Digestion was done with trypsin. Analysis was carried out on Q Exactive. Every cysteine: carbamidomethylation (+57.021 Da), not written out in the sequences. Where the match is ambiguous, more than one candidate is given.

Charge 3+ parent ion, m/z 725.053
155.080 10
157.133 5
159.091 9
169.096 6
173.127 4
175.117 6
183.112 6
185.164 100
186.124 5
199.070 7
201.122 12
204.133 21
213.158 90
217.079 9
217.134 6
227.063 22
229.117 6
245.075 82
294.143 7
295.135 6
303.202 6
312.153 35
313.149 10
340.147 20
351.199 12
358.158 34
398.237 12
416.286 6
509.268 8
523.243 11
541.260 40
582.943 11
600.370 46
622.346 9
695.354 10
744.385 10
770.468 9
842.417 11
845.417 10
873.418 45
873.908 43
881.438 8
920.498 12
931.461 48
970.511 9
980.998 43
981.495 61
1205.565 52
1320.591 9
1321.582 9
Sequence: VLVTASDVLHCWAVPSLGVK plus a sodium ion in place of a proton (+21.982 Da), site not determined (confidence 40%)
Precursor neutral mass: 2172.137 Da
Marked peaks:
155.080 10 ?
157.133 5 ?
159.091 9 W immonium
169.096 6 ?
173.127 4 ?
175.117 6 ?
183.112 6 ?
185.164 100 a(2)
186.124 5 ?
199.070 7 ?
201.122 12 ?
204.133 21 ?
213.158 90 b(2)
217.079 9 ?
217.134 6 ?
227.063 22 ?
229.117 6 ?
245.075 82 ?
294.143 7 ?
295.135 6 ?
303.202 6 y(3)
312.153 35 ?
313.149 10 ?
340.147 20 ?
351.199 12 ?
358.158 34 ?
398.237 12 ?
416.286 6 y(4)
509.268 8 ?
523.243 11 ?
541.260 40 ?
582.943 11 ?
600.370 46 y(6)
622.346 9 ?
695.354 10 ?
744.385 10 ?
770.468 9 y(8)
842.417 11 ?
845.417 10 y(15) 2+
873.418 45 ?
873.908 43 ?
881.438 8 ?
920.498 12 b(9)
931.461 48 y(17) 2+
970.511 9 ?
980.998 43 y(18) 2+
981.495 61 y(18) 2+ isotope
1205.565 52 ?
1320.591 9 ?
1321.582 9 ?